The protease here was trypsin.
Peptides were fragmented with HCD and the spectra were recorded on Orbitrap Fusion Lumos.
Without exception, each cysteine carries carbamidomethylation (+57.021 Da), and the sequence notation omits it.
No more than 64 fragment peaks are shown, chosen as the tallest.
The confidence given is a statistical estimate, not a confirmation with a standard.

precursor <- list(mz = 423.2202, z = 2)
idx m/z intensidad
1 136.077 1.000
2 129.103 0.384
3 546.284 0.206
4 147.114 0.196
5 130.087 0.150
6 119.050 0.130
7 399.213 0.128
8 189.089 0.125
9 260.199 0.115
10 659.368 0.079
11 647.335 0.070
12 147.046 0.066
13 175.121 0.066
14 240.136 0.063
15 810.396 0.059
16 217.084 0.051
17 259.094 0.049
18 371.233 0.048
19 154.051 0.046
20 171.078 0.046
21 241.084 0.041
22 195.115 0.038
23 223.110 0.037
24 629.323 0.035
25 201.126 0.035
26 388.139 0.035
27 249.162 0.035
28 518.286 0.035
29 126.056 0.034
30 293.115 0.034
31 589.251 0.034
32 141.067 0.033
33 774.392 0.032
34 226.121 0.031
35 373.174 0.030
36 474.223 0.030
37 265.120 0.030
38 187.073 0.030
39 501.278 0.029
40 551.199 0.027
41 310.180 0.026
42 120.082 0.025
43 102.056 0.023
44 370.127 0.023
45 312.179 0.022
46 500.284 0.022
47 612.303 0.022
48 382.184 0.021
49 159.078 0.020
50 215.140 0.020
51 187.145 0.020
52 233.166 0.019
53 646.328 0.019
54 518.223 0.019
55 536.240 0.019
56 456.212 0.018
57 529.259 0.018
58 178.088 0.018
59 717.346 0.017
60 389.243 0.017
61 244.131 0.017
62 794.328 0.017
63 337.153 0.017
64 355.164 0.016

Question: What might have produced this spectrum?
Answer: ADLFSHR - 0.99

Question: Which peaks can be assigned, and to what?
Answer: 120.082 = Imm-F, 159.078 = a2+, 175.121 = y1+, 187.073 = b2+, 312.179 = y2+, 382.184 = y3-NH3+, 399.213 = y3+, 529.259 = y4-NH3+, 546.284 = y4+, 659.368 = y5+, 774.392 = y6+

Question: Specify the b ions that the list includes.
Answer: b2.

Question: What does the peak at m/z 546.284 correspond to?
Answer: m/z 546.284 = y4+; the last 4 residues (FSHR), charge 1+.

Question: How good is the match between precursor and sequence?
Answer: The calculated m/z comes out at 423.2169, for an error of +7.9 ppm.

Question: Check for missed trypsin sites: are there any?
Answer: Zero missed sites.